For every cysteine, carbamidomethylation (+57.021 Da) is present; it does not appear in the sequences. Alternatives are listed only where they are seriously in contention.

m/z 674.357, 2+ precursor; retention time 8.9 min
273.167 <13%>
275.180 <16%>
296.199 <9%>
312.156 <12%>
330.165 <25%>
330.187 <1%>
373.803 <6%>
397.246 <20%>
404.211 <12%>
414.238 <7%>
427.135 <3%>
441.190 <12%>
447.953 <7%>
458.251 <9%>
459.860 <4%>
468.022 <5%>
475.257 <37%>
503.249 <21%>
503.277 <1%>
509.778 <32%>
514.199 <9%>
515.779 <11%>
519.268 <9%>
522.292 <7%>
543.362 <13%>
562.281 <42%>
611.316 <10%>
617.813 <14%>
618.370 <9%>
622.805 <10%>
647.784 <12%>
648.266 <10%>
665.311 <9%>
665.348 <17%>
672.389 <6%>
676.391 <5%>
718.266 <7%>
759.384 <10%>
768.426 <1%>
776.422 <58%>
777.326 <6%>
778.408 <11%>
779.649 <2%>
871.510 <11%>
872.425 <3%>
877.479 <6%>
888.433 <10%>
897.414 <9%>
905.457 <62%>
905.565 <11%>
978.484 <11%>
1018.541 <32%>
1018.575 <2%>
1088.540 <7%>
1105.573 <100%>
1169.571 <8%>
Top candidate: LESLETLSAEQK
Conf.: confident
Modifications: none
Calculated monoisotopic mass: 1346.6929 Da
Share of listed intensity explained: 58%
Protein match: WD repeat-containing protein 35 (Wdr35, Q8BND3)
Protein's organism: Mus musculus
Measured neutral mass: 1346.699 Da
Matched peaks:
273.167 <13%> [none]
275.180 <16%> [none]
296.199 <9%> [none]
312.156 <12%> [b3-H2O]
330.165 <25%> [b3]
330.187 <1%> [none]
373.803 <6%> [none]
397.246 <20%> [none]
404.211 <12%> [y3]
414.238 <7%> [none]
427.135 <3%> [none]
441.190 <12%> [none]
447.953 <7%> [none]
458.251 <9%> [none]
459.860 <4%> [none]
468.022 <5%> [none]
475.257 <37%> [y4]
503.249 <21%> [none]
503.277 <1%> [none]
509.778 <32%> [y9++]
514.199 <9%> [none]
515.779 <11%> [none]
519.268 <9%> [none]
522.292 <7%> [none]
543.362 <13%> [none]
562.281 <42%> [y5]
611.316 <10%> [none]
617.813 <14%> [y11++]
618.370 <9%> [none]
622.805 <10%> [none]
647.784 <12%> [none]
648.266 <10%> [none]
665.311 <9%> [none]
665.348 <17%> [precursor-H2O++]
672.389 <6%> [none]
676.391 <5%> [none]
718.266 <7%> [none]
759.384 <10%> [y7-NH3]
768.426 <1%> [b7-H2O]
776.422 <58%> [y7]
777.326 <6%> [none]
778.408 <11%> [none]
779.649 <2%> [none]
871.510 <11%> [none]
872.425 <3%> [none]
877.479 <6%> [none]
888.433 <10%> [y8-NH3]
897.414 <9%> [none]
905.457 <62%> [y8]
905.565 <11%> [none]
978.484 <11%> [none]
1018.541 <32%> [y9]
1018.575 <2%> [none]
1088.540 <7%> [y10-NH3]
1105.573 <100%> [y10]
1169.571 <8%> [none]

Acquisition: The sample under study is from Mus musculus. Conditions of this sample: method: nanoLC-MS/MS, timsTOF Pro. The digesting enzyme was trypsin.